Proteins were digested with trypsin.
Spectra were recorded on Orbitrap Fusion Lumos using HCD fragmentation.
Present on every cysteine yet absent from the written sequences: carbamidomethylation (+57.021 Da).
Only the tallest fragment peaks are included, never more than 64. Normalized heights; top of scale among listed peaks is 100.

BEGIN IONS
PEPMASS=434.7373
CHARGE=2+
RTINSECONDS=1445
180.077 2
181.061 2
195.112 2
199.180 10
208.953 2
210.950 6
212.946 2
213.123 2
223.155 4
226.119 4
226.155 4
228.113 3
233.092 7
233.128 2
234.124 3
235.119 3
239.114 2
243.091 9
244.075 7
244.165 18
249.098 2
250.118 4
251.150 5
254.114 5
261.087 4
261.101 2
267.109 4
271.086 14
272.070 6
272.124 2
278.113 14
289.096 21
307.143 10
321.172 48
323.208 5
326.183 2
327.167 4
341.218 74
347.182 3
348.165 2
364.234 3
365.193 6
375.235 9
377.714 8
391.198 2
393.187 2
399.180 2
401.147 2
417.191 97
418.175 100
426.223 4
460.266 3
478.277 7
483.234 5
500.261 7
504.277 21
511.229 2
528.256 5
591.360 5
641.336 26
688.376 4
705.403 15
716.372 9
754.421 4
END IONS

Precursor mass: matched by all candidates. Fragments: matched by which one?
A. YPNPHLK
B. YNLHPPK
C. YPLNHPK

B: YNLHPPK. Count of matched b and y ions: 1 for A, 8 for B and 2 for C.

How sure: very strong, 99%
Interpreted peaks: y2-H2O = 226.16, y2 = 244.17, a2 = 250.12, b2-NH3 = 261.09, b2 = 278.11, y3-H2O = 323.21, y3 = 341.22, int NLH = 365.19, b3 = 391.20, parent-NH3^2 = 426.22, y4-H2O = 460.27, y4 = 478.28, a4 = 500.26, b4-NH3 = 511.23, b4 = 528.26, y5 = 591.36, y6-NH3 = 688.38, y6 = 705.40